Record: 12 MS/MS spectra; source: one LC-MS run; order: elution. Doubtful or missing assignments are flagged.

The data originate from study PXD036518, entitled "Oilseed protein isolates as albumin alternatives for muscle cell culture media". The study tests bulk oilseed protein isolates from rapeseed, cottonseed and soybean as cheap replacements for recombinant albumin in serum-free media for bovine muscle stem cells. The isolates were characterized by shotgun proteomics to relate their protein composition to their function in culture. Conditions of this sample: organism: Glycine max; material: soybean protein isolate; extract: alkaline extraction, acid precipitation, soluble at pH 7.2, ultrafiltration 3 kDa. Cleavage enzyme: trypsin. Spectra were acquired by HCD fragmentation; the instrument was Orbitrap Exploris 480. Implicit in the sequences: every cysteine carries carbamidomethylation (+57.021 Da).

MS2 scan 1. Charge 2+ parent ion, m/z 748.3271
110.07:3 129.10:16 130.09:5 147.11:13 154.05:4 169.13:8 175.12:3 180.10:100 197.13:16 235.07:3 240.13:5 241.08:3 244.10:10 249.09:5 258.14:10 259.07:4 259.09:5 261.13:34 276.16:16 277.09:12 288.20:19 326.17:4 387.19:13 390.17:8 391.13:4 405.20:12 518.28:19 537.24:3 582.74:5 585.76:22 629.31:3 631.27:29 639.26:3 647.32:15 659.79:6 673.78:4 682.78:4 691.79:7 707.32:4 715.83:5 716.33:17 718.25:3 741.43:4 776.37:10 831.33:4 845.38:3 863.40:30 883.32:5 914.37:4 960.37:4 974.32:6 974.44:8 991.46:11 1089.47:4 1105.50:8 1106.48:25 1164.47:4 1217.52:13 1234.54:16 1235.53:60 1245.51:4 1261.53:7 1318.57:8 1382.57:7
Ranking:
1. IM[Oxidation]EN[Deamidated]QSEELEEK [98%]
Mods: oxidation on M2 and deamidation on N4
Cleavages seen: 11 of 11
Fragment ions:
y1-H2O	129.10
y1-NH3	130.09
y1	147.11
b2-CH4SO	197.13
int(EE-H2O)	241.08
int(M[Oxidation]E-CO)	249.09
y2-H2O	258.14
int(M[Oxidation]E-H2O)	259.07
int(EE)	259.09
b2	261.13
y2	276.16
int(M[Oxidation]E)	277.09
b3-CH4SO	326.17
y3-H2O	387.19
b3	390.17
y3	405.20
y4	518.28
y5-H2O	629.31
y5	647.32
y11-CH4SO++	659.79
y11-H2O++	682.78
y11++	691.79
precursor-CH4SO++	716.33
y6	776.37
y7-H2O	845.38
y7	863.40
b8-CH4SO	914.37
y8-NH3	974.44
y8	991.46
y9	1106.48
y10-H2O	1217.52
y10	1235.53
y11-CH4SO	1318.57
y11	1382.57

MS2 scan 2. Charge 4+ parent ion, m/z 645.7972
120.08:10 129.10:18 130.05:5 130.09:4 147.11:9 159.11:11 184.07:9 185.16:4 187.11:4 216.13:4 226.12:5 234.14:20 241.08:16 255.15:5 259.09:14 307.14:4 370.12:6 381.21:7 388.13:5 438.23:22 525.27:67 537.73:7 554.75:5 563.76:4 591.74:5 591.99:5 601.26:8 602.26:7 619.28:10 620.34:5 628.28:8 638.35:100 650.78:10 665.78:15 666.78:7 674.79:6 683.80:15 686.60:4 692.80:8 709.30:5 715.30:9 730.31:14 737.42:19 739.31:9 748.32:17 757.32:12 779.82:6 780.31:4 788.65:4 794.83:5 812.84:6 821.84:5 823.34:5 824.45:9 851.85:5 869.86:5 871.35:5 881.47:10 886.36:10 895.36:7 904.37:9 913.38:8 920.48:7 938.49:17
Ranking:
1. K[Hex]QGQHQQEEEEEGGSVLSGFSK [45%]
Fragment ions:
immonium F	120.08
y1-H2O	129.10
y1-NH3	130.09
y1	147.11
int(SV-CO)	159.11
int(SV)	187.11
y2-H2O	216.13
y2	234.14
int(EE-H2O)	241.08
int(EE)	259.09
int(EEE-H2O)	370.12
y3	381.21
int(EEE)	388.13
y4	438.23
y5	525.27
b8-H2O++	554.75
b8++	563.76
b9-H2O++	619.28
y6-H2O	620.34
b9++	628.28
y6	638.35
b10-H2O++	683.80
b10++	692.80
y7	737.42
b11-H2O++	748.32
b11++	757.32
b12-H2O++	812.84
b12++	821.84
y8	824.45
b14-H2O++	869.86
y9	881.47
b15-H2O++	913.38
y10-H2O	920.48
y10	938.49

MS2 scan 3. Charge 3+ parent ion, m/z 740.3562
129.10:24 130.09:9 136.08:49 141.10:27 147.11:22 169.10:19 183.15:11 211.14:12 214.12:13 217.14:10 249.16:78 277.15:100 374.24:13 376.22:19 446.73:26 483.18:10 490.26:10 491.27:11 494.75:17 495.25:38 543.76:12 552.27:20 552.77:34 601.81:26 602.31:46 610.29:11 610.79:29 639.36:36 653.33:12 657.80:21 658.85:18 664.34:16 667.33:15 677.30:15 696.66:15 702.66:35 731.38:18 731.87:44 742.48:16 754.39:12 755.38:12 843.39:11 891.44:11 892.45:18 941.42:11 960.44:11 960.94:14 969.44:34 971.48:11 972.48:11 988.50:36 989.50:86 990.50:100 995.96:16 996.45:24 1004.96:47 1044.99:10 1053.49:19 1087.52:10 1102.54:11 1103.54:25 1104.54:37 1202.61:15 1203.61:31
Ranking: unidentified

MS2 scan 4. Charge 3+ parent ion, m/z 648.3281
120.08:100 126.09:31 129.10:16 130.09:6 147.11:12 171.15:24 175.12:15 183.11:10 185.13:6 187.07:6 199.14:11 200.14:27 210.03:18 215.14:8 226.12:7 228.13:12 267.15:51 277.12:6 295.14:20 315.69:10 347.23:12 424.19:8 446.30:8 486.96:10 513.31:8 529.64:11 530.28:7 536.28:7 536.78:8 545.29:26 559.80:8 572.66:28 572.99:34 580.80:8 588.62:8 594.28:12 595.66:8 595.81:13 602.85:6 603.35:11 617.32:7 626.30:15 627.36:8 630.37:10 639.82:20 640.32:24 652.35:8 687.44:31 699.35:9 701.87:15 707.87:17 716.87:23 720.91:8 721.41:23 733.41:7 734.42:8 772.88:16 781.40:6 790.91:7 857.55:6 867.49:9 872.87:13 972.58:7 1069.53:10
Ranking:
1. NLQGENEGEDK[Acetyl]GAIVTVK [40%]
Fragment ions:
immonium K(ac)-NH3	126.09
y1-H2O	129.10
y1-NH3	130.09
y1	147.11
a2	200.14
y4-NH3++	215.14
b2	228.13
y3	347.23
y4	446.30
y7	687.44
y8	857.55
y9	972.58

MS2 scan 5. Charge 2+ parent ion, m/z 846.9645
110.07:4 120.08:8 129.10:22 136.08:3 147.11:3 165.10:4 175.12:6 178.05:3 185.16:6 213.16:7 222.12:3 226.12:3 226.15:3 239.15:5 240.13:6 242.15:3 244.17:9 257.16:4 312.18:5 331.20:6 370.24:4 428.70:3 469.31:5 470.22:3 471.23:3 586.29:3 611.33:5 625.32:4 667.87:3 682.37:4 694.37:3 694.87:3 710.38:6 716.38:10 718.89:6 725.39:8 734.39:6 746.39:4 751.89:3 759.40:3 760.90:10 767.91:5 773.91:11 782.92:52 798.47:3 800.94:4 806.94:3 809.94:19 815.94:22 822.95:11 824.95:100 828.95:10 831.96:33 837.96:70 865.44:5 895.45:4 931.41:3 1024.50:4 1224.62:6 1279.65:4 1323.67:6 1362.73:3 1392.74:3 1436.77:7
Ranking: no reliable match

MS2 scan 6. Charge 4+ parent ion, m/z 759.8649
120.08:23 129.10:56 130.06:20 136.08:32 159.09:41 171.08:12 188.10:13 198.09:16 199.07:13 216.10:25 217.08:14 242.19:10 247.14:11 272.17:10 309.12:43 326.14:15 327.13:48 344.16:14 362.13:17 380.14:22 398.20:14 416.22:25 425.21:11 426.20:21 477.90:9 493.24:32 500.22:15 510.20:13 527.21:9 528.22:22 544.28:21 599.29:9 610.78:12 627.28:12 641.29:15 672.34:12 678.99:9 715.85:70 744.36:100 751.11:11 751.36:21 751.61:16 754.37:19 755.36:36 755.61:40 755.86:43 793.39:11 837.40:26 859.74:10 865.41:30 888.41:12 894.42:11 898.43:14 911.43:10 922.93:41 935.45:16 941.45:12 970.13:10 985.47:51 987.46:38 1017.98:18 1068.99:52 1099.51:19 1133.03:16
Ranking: none found

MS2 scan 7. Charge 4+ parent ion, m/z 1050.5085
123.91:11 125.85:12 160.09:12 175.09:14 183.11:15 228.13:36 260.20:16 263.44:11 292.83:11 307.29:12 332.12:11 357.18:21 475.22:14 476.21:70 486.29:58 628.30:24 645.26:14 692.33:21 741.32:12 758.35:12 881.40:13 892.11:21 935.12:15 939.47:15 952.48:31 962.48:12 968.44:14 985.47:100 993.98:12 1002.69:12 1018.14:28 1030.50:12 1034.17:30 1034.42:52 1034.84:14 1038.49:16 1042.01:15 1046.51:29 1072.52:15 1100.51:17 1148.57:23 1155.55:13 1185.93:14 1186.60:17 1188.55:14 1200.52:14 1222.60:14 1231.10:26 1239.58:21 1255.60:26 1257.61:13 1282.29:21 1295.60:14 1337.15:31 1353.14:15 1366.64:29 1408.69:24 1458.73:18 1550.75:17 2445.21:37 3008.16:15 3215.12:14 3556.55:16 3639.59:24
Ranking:
1. LNECQLNNLNALEPDHRVESEGGLIQTW[Oxidation]NSQHPELK [40%]
Fragment ions:
b2	228.13
y2	260.20
b3	357.18
y4	486.29
y10++	628.30
b5	645.26
y11++	692.33
b6-NH3	741.32
b6	758.35
b25+++	939.47
y8	952.48
y27+++	1034.17
y21-NH3++	1222.60
y21++	1231.10
y10	1255.60
b23++	1295.60
y23++	1337.15
y11-NH3	1366.64
b25++	1408.69
y27++	1550.75

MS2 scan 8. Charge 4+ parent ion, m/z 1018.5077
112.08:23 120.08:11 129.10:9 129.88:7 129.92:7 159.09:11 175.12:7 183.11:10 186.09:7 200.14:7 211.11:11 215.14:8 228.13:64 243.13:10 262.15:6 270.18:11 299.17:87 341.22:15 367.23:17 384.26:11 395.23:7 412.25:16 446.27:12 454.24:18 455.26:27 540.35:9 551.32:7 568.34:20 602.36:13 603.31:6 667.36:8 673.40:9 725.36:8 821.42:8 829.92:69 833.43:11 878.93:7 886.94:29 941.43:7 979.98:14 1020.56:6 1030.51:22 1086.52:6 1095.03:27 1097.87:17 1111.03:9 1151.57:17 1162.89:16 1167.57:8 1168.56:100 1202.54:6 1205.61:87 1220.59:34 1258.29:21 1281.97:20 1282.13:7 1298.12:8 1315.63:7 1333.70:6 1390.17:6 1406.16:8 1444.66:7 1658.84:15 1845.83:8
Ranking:
1. LNALK[Formyl]PDNRIESEGGFIETWNPNNKPFQCAGVALSR [90%]
Mods: formylation on K5
Cleavages seen: 21 of 35
Fragment ions:
immonium F	120.08
immonium W	159.09
y1	175.12
int(NA)	186.09
a2	200.14
b2-NH3	211.11
int(IE-CO)	215.14
b2	228.13
int(IE)	243.13
y2	262.15
int(LK[Formyl])	270.18
b3	299.17
int(ALK[Formyl])	341.22
int(LK[Formyl]P)	367.23
a4	384.26
b4-NH3	395.23
b4	412.25
y4	446.27
int(PNNK)	454.24
int(NALK[Formyl])	455.26
a5	540.35
b5-NH3	551.32
b5	568.34
y6	602.36
y11++	603.31
y12++	667.36
y7	673.40
int(PDNRIE)	725.36
y15-NH3++	821.42
y15++	829.92
y8	833.43
y16++	886.94
y17++	979.98
y18++	1030.51
y19-NH3++	1086.52
y19++	1095.03
y29+++	1097.87
y20++	1151.57
y31+++	1168.56
y11	1205.61
y32+++	1220.59
y33+++	1258.29
y34+++	1281.97
y23++	1282.13
y12	1333.70
y25++	1390.17
y15	1658.84

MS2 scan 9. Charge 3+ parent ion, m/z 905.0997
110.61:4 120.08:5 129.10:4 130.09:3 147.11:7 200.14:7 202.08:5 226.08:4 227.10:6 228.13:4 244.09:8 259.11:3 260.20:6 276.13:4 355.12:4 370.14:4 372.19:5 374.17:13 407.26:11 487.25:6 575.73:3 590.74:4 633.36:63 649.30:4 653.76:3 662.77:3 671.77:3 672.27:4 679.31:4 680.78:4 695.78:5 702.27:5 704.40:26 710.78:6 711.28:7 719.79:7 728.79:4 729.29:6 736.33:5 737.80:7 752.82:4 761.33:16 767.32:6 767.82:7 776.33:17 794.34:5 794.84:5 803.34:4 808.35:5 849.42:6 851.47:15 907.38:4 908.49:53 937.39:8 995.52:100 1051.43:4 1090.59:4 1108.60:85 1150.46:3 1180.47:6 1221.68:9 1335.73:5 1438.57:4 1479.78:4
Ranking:
1. GK[Hex]QQEEENEGSNILSGFAPEFLK [90%]
Mods: a hexose on K2
Cleavages seen: 12 of 22
Organism: Glycine max
Fragment ions:
immonium F	120.08
y1-H2O	129.10
y1-NH3	130.09
y1	147.11
int(NI-CO)	200.14
int(SN)	202.08
int(EN-H2O)	226.08
int(PE)	227.10
int(NI)	228.13
int(EN)	244.09
y2	260.20
int(GFA)	276.13
int(GSNI)	372.19
int(PEF)	374.17
y3	407.26
int(PEFL)	487.25
y5	633.36
b11-H2O++	680.78
y6	704.40
b12-H2O++	737.80
b13-H2O++	794.34
b13-H2O++ 13C	794.84
b13++	803.34
y7	851.47
y8	908.49
y9	995.52
y10-H2O	1090.59
y10	1108.60
y11	1221.68
y12	1335.73
y14	1479.78

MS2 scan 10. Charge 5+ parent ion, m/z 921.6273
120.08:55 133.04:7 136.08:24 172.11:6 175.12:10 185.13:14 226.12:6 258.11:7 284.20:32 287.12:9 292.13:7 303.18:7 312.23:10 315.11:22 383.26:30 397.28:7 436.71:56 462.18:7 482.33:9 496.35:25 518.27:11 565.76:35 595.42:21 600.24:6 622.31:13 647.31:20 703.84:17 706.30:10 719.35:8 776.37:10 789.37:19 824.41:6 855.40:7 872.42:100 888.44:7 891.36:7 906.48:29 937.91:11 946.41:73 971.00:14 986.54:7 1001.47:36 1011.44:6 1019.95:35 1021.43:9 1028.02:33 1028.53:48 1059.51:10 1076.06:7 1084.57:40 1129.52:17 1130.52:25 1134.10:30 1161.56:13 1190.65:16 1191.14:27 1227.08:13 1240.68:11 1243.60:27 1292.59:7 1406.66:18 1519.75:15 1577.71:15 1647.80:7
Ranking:
1. RPSYTNGPQEIYIQQGN[Deamidated]GIFGMIFPGCPSTYQEPQESQQR [98%]
Mods: deamidation on N17
Cleavages seen: 21 of 39
Organism: Glycine max
Fragment ions:
immonium F	120.08
immonium C(cam)	133.04
immonium Y	136.08
y1	175.12
int(PQ)	226.12
int(QE)	258.11
int(YQ)	292.13
y2	303.18
int(PGC)	315.11
y7++	436.71
int(FPGC)	462.18
y4	518.27
b10++	565.76
int(PGCPST)	600.24
b11++	622.31
y5	647.31
b12++	703.84
int(PSTYQE)	706.30
b6	719.35
b7	776.37
y13++	789.37
b14++	824.41
y7	872.42
b15++	888.44
y16-NH3++	937.91
y16++	946.41
y17-NH3++	1011.44
y17++	1019.95
b19++	1059.51
y9	1129.52
b10	1130.52
b21++	1161.56
b22++	1227.08
b11	1243.60
y10	1292.59
b12	1406.66
b13	1519.75
y13	1577.71
b14	1647.80

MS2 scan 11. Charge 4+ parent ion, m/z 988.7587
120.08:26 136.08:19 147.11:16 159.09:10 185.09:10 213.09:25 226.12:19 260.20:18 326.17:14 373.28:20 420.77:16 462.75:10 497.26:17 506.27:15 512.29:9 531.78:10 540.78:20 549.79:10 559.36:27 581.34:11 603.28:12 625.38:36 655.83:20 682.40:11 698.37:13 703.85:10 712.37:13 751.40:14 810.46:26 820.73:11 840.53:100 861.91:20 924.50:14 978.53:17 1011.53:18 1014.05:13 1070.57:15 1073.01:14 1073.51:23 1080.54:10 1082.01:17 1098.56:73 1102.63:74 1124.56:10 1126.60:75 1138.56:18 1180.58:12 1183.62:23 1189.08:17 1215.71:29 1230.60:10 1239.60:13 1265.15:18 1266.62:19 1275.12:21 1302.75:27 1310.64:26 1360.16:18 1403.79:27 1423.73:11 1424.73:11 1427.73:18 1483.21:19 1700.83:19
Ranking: unassigned

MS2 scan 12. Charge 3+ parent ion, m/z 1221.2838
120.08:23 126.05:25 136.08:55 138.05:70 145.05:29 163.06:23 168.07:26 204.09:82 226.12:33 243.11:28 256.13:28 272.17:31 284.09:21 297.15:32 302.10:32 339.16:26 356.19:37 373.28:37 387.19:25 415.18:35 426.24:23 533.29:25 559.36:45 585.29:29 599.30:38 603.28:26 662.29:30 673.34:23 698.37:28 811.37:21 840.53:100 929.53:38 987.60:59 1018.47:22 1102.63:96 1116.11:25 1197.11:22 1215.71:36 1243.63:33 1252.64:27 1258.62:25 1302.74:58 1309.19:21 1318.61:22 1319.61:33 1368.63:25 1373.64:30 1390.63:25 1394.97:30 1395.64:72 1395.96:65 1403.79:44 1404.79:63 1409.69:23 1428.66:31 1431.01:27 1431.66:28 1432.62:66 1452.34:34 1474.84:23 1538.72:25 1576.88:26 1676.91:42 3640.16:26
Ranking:
1. QNIGQNSSPDIYNPQ[Deamidated]AGSITTATSLDFPALWLLK [45%]
2. QNIGQNSSPDIYN[Deamidated]PQAGSITTATSLDFPALWLLK [25%]
Localization is not certain.
Fragment ions for the first candidate:
immonium F	120.08
immonium Y	136.08
b2	243.11
b3-NH3	339.16
b3	356.19
y3	373.28
y4	559.36
int(PDIYN)	603.28
b8-H2O	811.37
y7	840.53
y8	987.60
y9	1102.63
y21++	1116.11
y10	1215.71
y11	1302.74
y12	1403.79
y12 13C	1404.79
b13	1431.66
y13	1474.84
y15	1676.91